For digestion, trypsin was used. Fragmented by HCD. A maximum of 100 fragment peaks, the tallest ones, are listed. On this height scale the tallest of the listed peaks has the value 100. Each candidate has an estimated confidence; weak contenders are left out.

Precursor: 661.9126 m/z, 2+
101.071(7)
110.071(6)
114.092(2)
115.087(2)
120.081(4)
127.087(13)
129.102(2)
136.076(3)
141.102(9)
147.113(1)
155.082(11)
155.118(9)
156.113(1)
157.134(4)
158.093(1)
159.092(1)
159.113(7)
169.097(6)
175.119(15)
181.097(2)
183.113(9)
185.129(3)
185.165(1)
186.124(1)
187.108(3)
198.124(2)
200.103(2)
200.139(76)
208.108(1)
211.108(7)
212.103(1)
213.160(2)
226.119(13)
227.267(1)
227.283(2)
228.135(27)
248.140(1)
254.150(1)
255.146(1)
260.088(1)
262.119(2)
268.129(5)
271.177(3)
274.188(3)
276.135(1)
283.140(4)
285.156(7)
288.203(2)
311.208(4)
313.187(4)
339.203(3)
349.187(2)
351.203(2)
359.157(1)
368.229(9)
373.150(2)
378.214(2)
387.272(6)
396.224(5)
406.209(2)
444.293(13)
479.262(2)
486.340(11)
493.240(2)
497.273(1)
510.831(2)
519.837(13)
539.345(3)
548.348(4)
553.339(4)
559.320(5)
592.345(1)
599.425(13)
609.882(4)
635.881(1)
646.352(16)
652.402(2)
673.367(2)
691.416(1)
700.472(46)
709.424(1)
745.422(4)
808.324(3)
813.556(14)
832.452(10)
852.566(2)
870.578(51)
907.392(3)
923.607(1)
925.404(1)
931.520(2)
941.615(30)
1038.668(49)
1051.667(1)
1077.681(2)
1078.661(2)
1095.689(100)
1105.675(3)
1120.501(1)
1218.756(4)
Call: NIGPAGLTIVIVR
Match confidence: medium, 75%
Not ruled out: NIGPAGLTLVIVR [very low, 25%]
Labelled peaks under the best match: 127.09 [GP-CO internal] | 141.10 [PA-CO internal] | 155.08 [GP internal] | 158.09 [y1-NH3] | 169.10 [PA internal] | 175.12 [y1] | 185.17 [IV-CO internal] | 200.14 [a2] | 211.11 [b2-NH3] | 213.16 [IV internal] | 226.12 [GPA internal] | 228.14 [b2] | 268.13 [b3-NH3] | 274.19 [y2] | 283.14 [GPAG internal] | 285.16 [b3] | 339.20 [IGPA internal] | 387.27 [y3] | 486.34 [y4] | 493.24 [b6-NH3] | 510.83 [y10-H2O++] | 519.84 [y10++] | 539.35 [y11-H2O++] | 548.35 [y11++] | 553.34 [PAGLTI internal] | 599.43 [y5] | 700.47 [y6] | 813.56 [y7] | 852.57 [y8-H2O] | 870.58 [y8] | 923.61 [y9-H2O] | 941.62 [y9] | 1038.67 [y10] | 1077.68 [y11-H2O] | 1078.66 [y11-NH3] | 1095.69 [y11]